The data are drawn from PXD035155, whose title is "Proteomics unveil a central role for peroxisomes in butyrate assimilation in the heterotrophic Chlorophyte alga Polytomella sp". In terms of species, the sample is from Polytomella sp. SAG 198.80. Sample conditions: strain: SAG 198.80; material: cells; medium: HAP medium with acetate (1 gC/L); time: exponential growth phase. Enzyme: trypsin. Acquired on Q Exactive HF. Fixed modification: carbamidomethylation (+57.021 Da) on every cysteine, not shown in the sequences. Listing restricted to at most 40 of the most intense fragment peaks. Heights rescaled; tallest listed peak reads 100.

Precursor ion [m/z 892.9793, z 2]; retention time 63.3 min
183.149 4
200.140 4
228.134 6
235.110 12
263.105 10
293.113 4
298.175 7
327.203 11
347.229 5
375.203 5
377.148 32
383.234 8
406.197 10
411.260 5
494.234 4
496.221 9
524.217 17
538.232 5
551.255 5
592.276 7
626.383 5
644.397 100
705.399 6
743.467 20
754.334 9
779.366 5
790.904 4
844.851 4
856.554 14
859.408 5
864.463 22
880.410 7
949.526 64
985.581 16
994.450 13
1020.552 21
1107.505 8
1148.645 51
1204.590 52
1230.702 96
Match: M(+31.99)VNFLYEIVPTVLSK
ID confidence: highly likely
Modified residues: dioxidation on M1 | Calculated monoisotopic mass: 1783.9430 Da | Bonds covered: 9 of 14 | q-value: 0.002 | Order taken from the database: M1-V2, P10-V12, L13-K15
Peak identities: {"a2": 235.110, "b2": 263.105, "int. YE": 293.113, "int. VPT": 298.175, "y3": 347.229, "int. NFL": 375.203, "b3": 377.148, "int. LYE": 406.197, "int. IVPT": 411.260, "a4": 496.221, "b4": 524.217, "y6-H2O": 626.383, "y6": 644.397, "y7": 743.467, "y8": 856.554, "y9": 985.581, "y10": 1148.645}